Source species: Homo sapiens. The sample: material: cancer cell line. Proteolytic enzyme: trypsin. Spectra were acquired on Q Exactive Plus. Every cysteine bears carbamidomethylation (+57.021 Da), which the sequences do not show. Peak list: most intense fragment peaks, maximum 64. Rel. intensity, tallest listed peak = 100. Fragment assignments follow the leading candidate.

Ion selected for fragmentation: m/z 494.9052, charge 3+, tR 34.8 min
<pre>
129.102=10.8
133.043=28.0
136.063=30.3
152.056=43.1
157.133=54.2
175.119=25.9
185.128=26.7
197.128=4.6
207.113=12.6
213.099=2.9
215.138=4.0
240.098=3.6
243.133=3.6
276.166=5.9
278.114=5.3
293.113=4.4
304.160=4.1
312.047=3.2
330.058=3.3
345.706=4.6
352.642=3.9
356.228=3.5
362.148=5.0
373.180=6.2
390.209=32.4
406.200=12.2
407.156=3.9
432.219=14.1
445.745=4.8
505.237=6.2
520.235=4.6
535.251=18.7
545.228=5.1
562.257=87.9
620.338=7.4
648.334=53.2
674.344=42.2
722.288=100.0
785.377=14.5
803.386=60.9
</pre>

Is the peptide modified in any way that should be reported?
None to report.

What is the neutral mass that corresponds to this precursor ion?
The calculation (m/z − 1.00728) × 3 returns 1481.694 Da.

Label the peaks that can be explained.
mz,ion
133.043,Imm-C(cam)
175.119,y1
215.138,internal EL-CO
243.133,internal EL
276.166,y2
278.114,internal NY
293.113,internal YE
352.642,y6-H2O++
373.180,y3-NH3
390.209,y3
407.156,internal NYE
505.237,y4
535.251,b4
545.228,y5-NH3
562.257,y5
620.338,a5
648.334,b5
722.288,y6

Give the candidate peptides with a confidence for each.
KNYELLCGDNTR, probability 99%

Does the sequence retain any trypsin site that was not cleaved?
1 altogether: after K1.